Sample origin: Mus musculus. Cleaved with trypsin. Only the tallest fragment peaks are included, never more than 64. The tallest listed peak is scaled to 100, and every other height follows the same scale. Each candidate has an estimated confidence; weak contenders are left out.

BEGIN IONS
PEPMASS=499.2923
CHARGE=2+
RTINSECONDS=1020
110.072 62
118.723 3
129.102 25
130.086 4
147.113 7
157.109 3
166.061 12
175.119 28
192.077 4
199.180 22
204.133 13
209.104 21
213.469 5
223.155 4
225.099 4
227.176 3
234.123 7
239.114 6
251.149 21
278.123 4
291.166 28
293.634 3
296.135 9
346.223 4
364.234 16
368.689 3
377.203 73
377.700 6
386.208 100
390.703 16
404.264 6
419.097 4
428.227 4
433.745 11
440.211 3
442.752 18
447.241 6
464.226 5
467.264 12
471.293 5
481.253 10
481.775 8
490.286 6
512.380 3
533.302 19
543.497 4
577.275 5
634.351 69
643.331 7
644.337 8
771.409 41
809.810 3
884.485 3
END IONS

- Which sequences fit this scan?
  LLHTETKR (confidence 99%)

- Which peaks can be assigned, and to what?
  386.208 is y6++, 377.203 is y6-H2O++, 634.351 is y5, 110.072 is imm. H, 771.409 is y6, 175.119 is y1, 199.180 is a2, 251.149 is internal LH, 533.302 is y4, 442.752 is y7++, 364.234 is b3, 433.745 is y7-H2O++, 490.286 is prec-H2O++, 377.700 is y6-NH3++, 404.264 is y3, 239.114 is internal HT, 346.223 is b3-H2O, 223.155 is internal LH-CO, 884.485 is y7, 227.176 is b2, 157.109 is y1-H2O

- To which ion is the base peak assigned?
  For m/z 386.208, the assignment is y6++: the last 6 residues (HTETKR), charge 2+.

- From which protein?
  Disks large-associated protein 2 (Dlgap2, Q8BJ42), residues 878 to 885.